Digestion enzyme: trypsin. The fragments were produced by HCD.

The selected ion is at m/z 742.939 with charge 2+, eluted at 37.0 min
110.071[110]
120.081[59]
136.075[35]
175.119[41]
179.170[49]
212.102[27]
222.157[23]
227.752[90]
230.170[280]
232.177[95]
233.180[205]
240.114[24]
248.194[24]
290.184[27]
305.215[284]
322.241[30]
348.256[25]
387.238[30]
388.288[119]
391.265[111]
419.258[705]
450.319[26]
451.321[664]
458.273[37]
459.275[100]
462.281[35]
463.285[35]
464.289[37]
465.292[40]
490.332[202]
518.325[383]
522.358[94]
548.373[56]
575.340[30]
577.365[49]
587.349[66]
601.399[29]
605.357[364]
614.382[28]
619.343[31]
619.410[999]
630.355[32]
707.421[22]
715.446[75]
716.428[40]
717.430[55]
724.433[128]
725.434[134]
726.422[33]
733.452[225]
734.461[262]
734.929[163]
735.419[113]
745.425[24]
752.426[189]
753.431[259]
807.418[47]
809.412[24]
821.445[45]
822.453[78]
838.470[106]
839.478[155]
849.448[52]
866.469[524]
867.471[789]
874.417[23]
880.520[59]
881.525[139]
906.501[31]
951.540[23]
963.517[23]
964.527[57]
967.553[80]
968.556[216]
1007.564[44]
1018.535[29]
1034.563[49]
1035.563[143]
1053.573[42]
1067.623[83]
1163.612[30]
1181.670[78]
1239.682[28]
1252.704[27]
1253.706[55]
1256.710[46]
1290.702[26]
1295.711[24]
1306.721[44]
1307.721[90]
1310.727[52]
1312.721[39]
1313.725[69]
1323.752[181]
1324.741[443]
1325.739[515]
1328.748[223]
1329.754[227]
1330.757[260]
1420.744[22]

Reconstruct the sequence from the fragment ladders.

For precursor m/z 742.939 and charge 2+: neutral mass 1483.863 Da.

Series: y; read from: C-terminus; start: water plus a proton (19.018):
y1 451.321: +432.303 = K(+304.21)
y2 522.358: +71.037 = A
y3 619.410: +97.052 = P
y4 733.452: +114.042 = N
y5 880.520: +147.068 = F
y6 967.553: +87.033 = S
From the last y ion to the intact peptide (MH+): 517.32 = a gap (could be G + R, or N + V, after taking off the terminal +304.21, in either order)

b series, reading in from the N-terminus, initial value a proton (1.007):
b1 419.258: +418.251 = N with the terminal +304.21
b2 518.325: +99.067 = V
b3 605.357: +87.032 = S
b4 752.426: +147.069 = F
b5 866.469: +114.043 = N
b6 963.517: +97.048 = P
b7 1034.563: +71.046 = A
Last b ion to whole peptide (MH+, less water): 432.30 = K(+304.21)

The matched peptide is [TMTpro]-NVSFNPAK[TMTpro], calculated mass 1483.864 Da.

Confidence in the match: 0.99
Ion assignments: 120.081 (Imm-F) | 305.215 (cleaved tag) | 391.265 (a_1) | 419.258 (b_1) | 451.321 (y_1) | 490.332 (a_2) | 518.325 (b_2) | 522.358 (y_2) | 577.365 (a_3) | 587.349 (b_3-H2O) | 601.399 (y_3-H2O) | 605.357 (b_3) | 619.410 (y_3) | 715.446 (y_4-H2O) | 716.428 (y_4-NH3) | 724.433 (a_4) | 733.452 (y_4) | 752.426 (b_4) | 838.470 (a_5) | 849.448 (b_5-NH3) | 866.469 (b_5) | 880.520 (y_5) | 963.517 (b_6) | 967.553 (y_6) | 1034.563 (b_7)